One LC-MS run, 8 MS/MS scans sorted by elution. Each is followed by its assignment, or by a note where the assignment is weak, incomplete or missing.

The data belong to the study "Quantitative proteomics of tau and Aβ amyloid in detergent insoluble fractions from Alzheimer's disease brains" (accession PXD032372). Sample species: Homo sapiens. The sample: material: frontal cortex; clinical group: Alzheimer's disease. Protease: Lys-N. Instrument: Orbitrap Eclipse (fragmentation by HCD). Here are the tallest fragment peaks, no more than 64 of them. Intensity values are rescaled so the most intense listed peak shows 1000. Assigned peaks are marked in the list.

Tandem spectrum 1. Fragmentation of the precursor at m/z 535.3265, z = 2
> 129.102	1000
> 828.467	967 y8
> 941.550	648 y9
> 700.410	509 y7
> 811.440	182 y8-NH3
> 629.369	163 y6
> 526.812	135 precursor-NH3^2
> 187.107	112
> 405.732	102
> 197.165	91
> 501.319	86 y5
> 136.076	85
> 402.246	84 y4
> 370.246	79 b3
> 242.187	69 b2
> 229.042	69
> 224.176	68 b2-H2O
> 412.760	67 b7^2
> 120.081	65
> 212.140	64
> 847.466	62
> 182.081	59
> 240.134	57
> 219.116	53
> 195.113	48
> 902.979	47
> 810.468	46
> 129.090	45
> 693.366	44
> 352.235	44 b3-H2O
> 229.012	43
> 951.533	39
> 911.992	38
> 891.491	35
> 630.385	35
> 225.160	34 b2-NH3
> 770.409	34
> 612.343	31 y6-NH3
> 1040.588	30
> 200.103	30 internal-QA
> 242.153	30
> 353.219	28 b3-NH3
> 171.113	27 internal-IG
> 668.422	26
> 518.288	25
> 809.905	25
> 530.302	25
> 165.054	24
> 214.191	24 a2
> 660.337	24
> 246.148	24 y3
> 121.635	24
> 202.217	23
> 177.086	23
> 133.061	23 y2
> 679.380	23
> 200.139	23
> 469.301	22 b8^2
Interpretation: KLQAQVRIGG [firm]
Mods: none
Chemical formula: C46H84N16O13
Precursor mass error: -1.8 ppm

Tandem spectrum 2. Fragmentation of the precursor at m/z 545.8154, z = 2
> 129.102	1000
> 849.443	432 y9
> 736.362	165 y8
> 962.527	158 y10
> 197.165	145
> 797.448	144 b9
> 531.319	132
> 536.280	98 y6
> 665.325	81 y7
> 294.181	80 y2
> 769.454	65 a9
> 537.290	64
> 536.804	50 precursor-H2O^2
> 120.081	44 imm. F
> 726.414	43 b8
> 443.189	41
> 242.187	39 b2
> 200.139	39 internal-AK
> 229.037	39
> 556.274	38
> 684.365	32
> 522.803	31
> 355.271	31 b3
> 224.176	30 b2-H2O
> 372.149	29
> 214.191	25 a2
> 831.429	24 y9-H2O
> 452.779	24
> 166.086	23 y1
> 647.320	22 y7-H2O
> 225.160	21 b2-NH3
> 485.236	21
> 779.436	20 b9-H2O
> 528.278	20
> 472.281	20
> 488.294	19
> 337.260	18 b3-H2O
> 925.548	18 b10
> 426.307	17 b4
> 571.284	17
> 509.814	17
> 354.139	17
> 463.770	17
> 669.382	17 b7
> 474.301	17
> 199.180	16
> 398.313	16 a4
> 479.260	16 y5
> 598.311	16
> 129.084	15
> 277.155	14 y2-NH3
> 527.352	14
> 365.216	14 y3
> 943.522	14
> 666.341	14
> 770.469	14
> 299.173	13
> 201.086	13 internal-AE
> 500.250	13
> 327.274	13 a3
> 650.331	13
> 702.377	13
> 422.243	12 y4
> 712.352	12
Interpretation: KILAEGGGAKF [firm]
Mods: none
Chemical formula: C50H83N13O14
Precursor mass error: -1.8 ppm
From protein: Elongation factor Tu, mitochondrial (TUFM, P49411)
Taxon: Homo sapiens

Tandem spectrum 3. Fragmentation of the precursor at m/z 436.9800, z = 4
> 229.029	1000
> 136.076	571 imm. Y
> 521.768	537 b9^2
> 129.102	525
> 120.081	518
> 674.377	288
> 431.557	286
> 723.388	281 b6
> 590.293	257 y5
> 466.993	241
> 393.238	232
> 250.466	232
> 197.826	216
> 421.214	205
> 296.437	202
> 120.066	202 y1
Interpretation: KTQIDHYVGIARDQT [good]
Mods: none
Chemical formula: C75H121N23O25
Precursor mass error: +0.3 ppm
From protein: Reticulon-3 (RTN3, O95197)
Taxon: Homo sapiens

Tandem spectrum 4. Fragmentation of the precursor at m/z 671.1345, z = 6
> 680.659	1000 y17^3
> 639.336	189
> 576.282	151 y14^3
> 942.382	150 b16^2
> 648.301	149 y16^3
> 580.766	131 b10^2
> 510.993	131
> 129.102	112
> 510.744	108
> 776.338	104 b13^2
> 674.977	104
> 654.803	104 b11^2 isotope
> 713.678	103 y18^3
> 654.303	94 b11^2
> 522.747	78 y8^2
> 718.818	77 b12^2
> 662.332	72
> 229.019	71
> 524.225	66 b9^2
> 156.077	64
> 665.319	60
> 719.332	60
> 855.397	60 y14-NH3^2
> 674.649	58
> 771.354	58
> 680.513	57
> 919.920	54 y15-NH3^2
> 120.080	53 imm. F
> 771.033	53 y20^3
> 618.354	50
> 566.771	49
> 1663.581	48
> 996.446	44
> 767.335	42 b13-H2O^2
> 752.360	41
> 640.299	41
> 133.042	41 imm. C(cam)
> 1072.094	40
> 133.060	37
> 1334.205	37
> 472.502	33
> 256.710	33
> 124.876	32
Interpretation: KDSAQRDDMIFEDC[+57.0215]GDVPSEPKERGDFNHERGER [good]
Mods: carbamidomethylation on C14
Chemical formula: C164H253N53O62S2
Precursor mass error: -2.0 ppm
From protein: Sodium/potassium-transporting ATPase subunit beta-1 (ATP1B1, P05026)
Taxon: Homo sapiens

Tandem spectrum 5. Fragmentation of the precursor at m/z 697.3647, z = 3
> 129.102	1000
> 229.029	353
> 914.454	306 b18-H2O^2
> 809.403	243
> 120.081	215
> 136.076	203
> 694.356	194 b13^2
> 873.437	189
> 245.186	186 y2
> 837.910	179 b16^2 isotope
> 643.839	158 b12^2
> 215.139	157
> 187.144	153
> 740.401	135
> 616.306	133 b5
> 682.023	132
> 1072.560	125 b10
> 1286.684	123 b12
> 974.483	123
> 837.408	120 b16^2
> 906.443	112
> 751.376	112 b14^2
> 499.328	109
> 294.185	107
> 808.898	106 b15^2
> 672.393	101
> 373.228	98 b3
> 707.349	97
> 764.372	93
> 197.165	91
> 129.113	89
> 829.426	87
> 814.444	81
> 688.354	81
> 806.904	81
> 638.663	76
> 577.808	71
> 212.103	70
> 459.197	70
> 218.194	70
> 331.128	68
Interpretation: KMIQDGKGDVTITNDGATIL [good]
Mods: none
Chemical formula: C88H152N24O32S
Precursor mass error: -0.1 ppm
From protein: T-complex protein 1 subunit delta (CCT4, P50991)
Taxon: Homo sapiens

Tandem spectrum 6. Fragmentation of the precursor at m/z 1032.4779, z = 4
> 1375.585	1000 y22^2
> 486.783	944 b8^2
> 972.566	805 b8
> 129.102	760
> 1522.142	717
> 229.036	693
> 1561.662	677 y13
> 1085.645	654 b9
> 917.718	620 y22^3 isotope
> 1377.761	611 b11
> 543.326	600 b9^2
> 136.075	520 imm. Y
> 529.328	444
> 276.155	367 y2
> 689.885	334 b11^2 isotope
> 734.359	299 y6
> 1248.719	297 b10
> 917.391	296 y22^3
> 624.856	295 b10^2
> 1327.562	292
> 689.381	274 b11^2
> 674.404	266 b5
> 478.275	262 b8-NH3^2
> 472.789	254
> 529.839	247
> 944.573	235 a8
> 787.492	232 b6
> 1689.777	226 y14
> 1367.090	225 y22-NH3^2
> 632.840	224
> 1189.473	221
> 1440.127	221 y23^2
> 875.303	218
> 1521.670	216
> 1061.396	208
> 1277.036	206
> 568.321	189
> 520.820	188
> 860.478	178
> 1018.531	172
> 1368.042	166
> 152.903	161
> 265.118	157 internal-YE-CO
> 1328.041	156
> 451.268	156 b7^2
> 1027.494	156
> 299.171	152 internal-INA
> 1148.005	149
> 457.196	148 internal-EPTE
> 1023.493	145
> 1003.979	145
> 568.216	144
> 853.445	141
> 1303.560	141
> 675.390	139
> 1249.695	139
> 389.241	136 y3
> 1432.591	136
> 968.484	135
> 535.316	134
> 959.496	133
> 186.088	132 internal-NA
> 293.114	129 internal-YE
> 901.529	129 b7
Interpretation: KRFEIINAIYEPTEEEC[+57.0215]EWKPDEEDEISEELKE [good]
Mods: carbamidomethylation on C17
Chemical formula: C180H272N42O67S
Precursor mass error: -1.5 ppm
From protein: Nucleosome assembly protein 1-like 1 (NAP1L1, P55209)
Taxon: Homo sapiens

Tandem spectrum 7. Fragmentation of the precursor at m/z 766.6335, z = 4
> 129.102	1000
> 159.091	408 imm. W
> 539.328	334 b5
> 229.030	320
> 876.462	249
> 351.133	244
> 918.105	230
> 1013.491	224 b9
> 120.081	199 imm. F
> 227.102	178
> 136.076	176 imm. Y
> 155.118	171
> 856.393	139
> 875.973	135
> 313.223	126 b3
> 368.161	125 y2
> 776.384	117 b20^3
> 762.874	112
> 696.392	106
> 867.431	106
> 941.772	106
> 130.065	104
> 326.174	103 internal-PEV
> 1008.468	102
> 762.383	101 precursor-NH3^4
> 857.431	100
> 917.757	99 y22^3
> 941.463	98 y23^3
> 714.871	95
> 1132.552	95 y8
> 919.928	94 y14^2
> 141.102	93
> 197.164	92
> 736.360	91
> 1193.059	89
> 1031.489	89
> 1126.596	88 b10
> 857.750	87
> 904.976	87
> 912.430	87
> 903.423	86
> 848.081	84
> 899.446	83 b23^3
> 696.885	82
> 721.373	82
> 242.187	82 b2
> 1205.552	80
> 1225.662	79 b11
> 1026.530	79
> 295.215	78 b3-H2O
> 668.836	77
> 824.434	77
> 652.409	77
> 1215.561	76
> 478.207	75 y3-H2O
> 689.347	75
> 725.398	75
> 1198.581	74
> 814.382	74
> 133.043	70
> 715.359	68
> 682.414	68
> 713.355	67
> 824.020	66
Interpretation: KLAPEVMEDLVKSTEFNEHELKQWY [good]
Mods: none
Chemical formula: C139H211N33O43S
Precursor mass error: -0.3 ppm
From protein: Visinin-like protein 1 (VSNL1, P62760)
Taxon: Homo sapiens

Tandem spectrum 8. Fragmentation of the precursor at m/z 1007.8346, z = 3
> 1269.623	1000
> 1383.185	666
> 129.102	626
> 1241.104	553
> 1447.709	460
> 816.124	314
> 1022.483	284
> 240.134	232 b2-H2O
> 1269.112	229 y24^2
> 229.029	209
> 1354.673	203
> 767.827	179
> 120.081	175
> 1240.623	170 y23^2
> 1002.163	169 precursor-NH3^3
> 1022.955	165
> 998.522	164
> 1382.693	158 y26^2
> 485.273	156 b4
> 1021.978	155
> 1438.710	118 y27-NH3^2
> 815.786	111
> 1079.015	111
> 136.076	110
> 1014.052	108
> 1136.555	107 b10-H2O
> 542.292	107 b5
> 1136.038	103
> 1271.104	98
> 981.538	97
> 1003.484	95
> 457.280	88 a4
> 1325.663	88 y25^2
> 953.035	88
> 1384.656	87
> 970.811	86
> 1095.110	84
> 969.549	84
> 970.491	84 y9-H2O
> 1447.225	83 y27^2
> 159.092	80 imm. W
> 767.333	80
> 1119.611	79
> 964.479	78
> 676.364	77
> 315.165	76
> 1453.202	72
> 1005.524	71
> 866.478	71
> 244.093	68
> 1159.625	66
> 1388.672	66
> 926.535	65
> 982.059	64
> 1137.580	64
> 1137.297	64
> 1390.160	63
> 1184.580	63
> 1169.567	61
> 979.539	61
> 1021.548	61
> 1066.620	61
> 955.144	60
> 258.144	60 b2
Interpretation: KENLGPRM[+15.9949]DPPLGEPEGSLGWVLPNTAM [tentative]